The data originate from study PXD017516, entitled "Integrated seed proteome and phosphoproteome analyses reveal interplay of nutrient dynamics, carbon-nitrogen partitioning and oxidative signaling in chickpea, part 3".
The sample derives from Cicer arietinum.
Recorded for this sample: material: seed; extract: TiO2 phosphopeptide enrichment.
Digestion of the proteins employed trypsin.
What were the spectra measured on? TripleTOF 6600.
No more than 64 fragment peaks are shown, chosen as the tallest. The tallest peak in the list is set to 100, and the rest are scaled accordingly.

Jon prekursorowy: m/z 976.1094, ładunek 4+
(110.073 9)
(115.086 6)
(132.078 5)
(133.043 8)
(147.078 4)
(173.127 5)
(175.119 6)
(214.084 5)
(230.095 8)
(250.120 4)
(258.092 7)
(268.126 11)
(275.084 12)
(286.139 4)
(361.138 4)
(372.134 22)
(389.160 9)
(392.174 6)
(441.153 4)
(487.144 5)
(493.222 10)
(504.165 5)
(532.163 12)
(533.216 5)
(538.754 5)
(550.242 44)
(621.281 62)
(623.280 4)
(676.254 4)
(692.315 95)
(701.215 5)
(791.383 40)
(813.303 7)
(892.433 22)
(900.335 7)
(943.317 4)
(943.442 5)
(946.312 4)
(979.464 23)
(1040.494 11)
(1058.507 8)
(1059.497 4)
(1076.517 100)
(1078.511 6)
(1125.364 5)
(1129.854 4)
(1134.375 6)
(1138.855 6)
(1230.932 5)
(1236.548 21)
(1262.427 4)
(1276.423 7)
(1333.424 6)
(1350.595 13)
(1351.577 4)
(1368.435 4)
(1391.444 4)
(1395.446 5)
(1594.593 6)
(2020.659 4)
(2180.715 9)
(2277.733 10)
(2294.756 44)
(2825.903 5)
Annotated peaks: 110.073 imm H, 133.043 imm C(cam), 147.078 a_2, 175.119 y_1, 214.084 b_3-H2O, 230.095 internal-PC[+57.0215]-CO, 258.092 internal-PC[+57.0215], 286.139 internal-PST, 361.138 b_4, 372.134 internal-C[+57.0215]NP, 392.174 y_3, 493.222 y_4, 532.163 internal-C[+57.0215]NPC[+57.0215], 533.216 y_5-NH3, 538.754 y_11++, 550.242 y_5, 621.281 y_6, 676.254 b_8, 692.315 y_7, 791.383 y_8, 813.303 b_9, 892.433 y_9, 900.335 b_10, 946.312 b_18++, 979.464 y_10, 1058.507 y_11-H2O, 1059.497 y_11-NH3, 1076.517 y_11, 1138.855 b_21-H2O++, 1236.548 y_12, 1276.423 b_23++, 1333.424 b_24++, 1350.595 y_13, 1391.444 b_14-NH3, 2020.659 b_19, 2180.715 b_20, 2277.733 b_21-NH3, 2294.756 b_21, 2825.903 b_25
Putative peptide: SSGESGGNHSTC[+57.0215]SC[+57.0215]GEHC[+57.0215]EC[+57.0215]NPC[+57.0215]NC[+57.0215]PSTVAAGTGC[+57.0215]R
Estimated confidence: firm, 99%
PTMs: carbamidomethylation on C12, carbamidomethylation on C14, carbamidomethylation on C18, carbamidomethylation on C20, carbamidomethylation on C23, carbamidomethylation on C25 and carbamidomethylation on C35
Formula: C143H225N53O62S7
Monoisotopic mass: 3900.4128 Da
Intensity explained: 82%
Cleavages seen: 20 of 35
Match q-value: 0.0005
Protein match: Metallothionein-like protein 4B (LOC101504671, A0A1S2XNX3)
Neutral mass: 3900.408 Da